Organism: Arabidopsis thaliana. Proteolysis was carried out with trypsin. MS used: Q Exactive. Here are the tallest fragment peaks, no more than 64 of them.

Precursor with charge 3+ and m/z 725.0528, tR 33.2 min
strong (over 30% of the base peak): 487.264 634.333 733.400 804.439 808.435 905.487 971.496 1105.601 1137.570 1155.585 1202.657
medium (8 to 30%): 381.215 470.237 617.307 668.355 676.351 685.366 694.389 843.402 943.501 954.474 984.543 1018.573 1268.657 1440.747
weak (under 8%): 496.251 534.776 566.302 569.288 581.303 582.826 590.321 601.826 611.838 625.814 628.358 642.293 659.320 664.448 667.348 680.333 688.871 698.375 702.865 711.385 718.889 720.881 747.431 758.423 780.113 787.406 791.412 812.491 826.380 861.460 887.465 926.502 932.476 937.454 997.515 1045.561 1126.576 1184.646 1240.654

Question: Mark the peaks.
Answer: 487.26 [y4] | 634.33 [y5] | 733.40 [y6] | 804.44 [y7] | 905.49 [y8] | 1018.57 [y9] | 1105.60 [y10] | 1202.66 [y11] | 601.83 [y11 2+] | 581.30 [b6] | 694.39 [b7] | 808.44 [b8] | 971.50 [b9] | 534.78 [b10 2+] | 1155.59 [b11] | 1268.66 [b12] | 685.37 [b13 2+] | 1440.75 [b14] | 720.88 [b14 2+] | 470.24 [y4-NH3] | 617.31 [y5-NH3] | 787.41 [y7-NH3] | 1184.65 [y11-H2O] | 791.41 [b8-NH3] | 954.47 [b9-NH3] | 1137.57 [b11-H2O] | 569.29 [b11-H2O 2+] | 676.35 [b13-H2O 2+] | 943.50 [a9] | 496.25 [internal PGNLN] | 659.32 [internal PGNLNY]

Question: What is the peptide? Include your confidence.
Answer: KPSPGNLNYPSITAVFPTNR, confident, 99%

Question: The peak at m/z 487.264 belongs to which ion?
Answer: The signal at m/z 487.264 corresponds to y4, namely the last 4 residues (PTNR), charge 1+.

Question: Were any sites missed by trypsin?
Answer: There are none.